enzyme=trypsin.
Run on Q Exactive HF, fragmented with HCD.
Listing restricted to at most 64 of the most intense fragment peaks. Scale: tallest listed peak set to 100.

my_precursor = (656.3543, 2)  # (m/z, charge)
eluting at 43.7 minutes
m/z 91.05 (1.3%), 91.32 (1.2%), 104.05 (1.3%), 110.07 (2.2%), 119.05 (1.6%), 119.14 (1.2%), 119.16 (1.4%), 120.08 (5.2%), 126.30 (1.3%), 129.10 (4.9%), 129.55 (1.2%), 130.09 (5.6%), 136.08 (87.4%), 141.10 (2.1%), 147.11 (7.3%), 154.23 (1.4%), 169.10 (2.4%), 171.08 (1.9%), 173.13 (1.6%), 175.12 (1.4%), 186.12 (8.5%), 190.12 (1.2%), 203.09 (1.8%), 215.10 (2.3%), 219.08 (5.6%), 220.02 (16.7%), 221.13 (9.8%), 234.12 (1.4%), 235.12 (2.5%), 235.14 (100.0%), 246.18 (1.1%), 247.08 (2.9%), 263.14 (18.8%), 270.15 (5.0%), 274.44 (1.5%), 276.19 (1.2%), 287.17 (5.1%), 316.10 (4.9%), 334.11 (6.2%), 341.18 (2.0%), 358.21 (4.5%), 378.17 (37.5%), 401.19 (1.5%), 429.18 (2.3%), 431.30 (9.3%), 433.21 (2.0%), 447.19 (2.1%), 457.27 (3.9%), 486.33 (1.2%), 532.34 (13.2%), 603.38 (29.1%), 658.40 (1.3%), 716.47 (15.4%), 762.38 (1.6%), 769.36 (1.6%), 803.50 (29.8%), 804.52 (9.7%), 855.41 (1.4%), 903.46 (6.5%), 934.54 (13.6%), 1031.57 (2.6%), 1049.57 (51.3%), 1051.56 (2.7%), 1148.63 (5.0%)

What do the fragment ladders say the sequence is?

Precursor m/z = 656.3543, charge = 2+, neutral mass = 1310.694 Da.

We read the y series from the C-terminus, starting from water plus a proton (19.018):
y1 147.11: +128.09 = K
y2 246.18: +99.07 = V
y3 431.30: +185.12 = K(+57.02)
y4 532.34: +101.04 = T
y5 603.38: +71.04 = A
y6 716.47: +113.09 = L/I
y7 803.50: +87.03 = S
y8 934.54: +131.04 = M
y9 1049.57: +115.03 = D
y10 1148.63: +99.06 = V
From the end of the y ladder to the whole peptide (MH+): 163.07 = Y

b ladder, starting at 1.007 for a proton, read from the N-terminus:
b2 263.14: +262.13 = a gap, perhaps V + Y
b3 378.17: +115.03 = D

The match is the peptide YVDMSIATK[Carbamidomethyl]VK. Its calculated mass is 1310.690 Da. Caveat: nothing in these steps tells L from I.

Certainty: 0.90
Fragment ions:
ion	m/z
a2	235.14
imm(Y)	136.08
y9	1049.57
b3	378.17
y7	803.50
y5	603.38
b2	263.14
y6	716.47
y8	934.54
y4	532.34
y3	431.30
y1	147.11
int(DMS)	334.11
y1-NH3	130.09
int(MS)	219.08
int(TK[Carbamidomethyl])	287.17
y10	1148.63
y1-H2O	129.10
int(DMS-H2O)	316.10
int(ATK[Carbamidomethyl])	358.21
int(DM)	247.08
y9-H2O	1031.57
int(VD)	215.10
int(DMSI)	447.19
imm(M)	104.05
y2	246.18